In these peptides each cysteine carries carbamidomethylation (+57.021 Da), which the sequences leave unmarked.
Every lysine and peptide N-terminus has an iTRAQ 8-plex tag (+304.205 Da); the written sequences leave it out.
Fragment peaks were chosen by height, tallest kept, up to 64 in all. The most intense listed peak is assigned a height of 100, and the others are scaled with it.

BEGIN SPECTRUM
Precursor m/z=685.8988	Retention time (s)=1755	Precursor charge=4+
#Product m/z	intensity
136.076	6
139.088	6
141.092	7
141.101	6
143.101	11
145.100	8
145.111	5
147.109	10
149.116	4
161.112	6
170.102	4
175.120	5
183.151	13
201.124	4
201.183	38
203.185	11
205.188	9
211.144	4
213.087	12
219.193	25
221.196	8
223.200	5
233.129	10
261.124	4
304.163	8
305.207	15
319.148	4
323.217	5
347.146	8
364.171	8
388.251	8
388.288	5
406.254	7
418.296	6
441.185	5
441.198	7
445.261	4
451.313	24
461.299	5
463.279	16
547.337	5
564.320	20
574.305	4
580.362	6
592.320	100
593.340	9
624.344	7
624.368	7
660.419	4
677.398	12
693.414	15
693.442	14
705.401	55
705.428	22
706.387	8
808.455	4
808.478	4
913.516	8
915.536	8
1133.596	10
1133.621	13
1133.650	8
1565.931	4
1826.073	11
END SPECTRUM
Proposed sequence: TGEIPIPYKPDIDLEK (99%)
Elemental formula: C105[13C]21H206N27[15N]3O36 | Monoisotopic mass: 2739.5827 Da | Explained intensity: 49% | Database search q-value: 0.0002 | Measured neutral mass: 2739.566 Da
Annotated peaks: 451.313 = y1 | 580.362 = y2 | 693.442 = y3 | 808.478 = y4 | 1133.650 = y7 | 1565.931 = y8 | 1826.073 = y10 | 913.516 = y10++ | 406.254 = b1 | 463.279 = b2 | 592.320 = b3 | 705.401 = b4 | 915.536 = b6 | 445.261 = b2-H2O | 574.305 = b3-H2O | 564.320 = a3 | 211.144 = IP internal | 213.087 = PD internal | 233.129 = PY-CO internal | 261.124 = PY internal | 441.198 = PDID internal | 693.414 = PYK internal | 136.076 = immonium Y

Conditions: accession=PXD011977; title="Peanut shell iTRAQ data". Sample: Arachis hypogaea. Recorded for this sample: run type: fraction series; material: shell; extract: high-pH reversed-phase peptide fraction; itraq channels: mixed treatment conditions. Digest: trypsin. The peptides were measured on TripleTOF 5600.